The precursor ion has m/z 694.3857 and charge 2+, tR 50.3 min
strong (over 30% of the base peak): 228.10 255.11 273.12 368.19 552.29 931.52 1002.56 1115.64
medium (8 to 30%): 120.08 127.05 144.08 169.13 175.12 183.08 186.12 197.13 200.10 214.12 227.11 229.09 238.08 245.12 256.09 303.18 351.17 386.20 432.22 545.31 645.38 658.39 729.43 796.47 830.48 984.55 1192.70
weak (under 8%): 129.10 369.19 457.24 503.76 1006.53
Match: [+57.0215]-NTIATTAILEAGR (0.70)
Neutral mass: 1386.757 Da
What each peak is: 175.12: y1, 303.18: y3, 432.22: y4, 545.31: y5, 658.39: y6, 729.43: y7, 830.48: y8, 931.52: y9, 1002.56: y10, 1115.64: y11, 273.12: b2, 386.20: b3, 457.24: b4, 984.55: y10-H2O, 255.11: b2-H2O, 256.09: b2-NH3, 368.19: b3-H2O, 144.08: a1, 245.12: a2

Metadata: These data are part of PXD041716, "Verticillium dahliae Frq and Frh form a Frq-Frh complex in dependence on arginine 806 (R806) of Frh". Origin (species): Verticillium dahliae JR2. Conditions of this sample: strain: JR2; material: mycelium; medium: simulated xylem medium (liquid); time: 2 days. Enzyme: trypsin. Setup: Q Exactive HF, HCD.